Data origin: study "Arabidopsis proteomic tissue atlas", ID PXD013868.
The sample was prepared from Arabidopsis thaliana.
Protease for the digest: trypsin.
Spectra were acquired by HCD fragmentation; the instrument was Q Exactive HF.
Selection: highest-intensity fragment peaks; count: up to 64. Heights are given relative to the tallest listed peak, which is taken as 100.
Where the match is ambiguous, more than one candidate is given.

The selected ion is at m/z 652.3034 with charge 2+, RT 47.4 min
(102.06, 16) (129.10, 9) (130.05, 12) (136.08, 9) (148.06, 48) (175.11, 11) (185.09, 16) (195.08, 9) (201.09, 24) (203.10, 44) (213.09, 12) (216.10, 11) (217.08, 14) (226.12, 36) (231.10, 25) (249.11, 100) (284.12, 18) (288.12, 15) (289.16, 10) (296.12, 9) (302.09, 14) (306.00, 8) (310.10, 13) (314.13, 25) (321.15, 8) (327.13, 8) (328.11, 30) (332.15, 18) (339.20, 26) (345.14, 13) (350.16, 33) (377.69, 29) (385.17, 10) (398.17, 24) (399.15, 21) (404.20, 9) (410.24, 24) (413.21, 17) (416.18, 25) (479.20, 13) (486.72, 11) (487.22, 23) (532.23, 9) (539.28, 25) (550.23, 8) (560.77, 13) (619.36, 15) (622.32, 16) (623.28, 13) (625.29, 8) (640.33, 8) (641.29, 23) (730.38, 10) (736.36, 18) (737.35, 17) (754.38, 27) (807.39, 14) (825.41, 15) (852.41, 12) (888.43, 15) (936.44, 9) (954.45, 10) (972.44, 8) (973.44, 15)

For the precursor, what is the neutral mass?
The expression (m/z − 1.00728) × 2 evaluates to 1302.592 Da.

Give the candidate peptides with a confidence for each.
QSEAPQLAETTE (prob. 0.99)

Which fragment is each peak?
249.11  y2+
148.06  y1+
203.10  int(TT)
226.12  int(PQ)
350.16  y3+
328.11  b3-NH3+
754.38  b7+
339.20  int(PQL)
231.10  y2-H2O+
416.18  b4+
539.28  int(PQLAE)
398.17  b4-H2O+
410.24  int(APQL)
201.09  int(EA)
641.29  b6+
399.15  b4-NH3+
736.36  b7-H2O+
332.15  y3-H2O+
737.35  b7-NH3+
185.09  int(TT-H2O)
102.06  immonium E
288.12  int(SEA)
888.43  y8+
825.41  b8+
807.39  b8-H2O+
217.08  int(SE)
479.20  y4+
345.14  b3+
623.28  b6-H2O+
130.05  y1-H2O+
175.11  int(TT-CO)
216.10  b2+
385.17  int(SEAP)
954.45  b9+
532.23  y5-H2O+
936.44  b9-H2O+
640.33  int(PQLAET)
327.13  b3-H2O+
550.23  y5+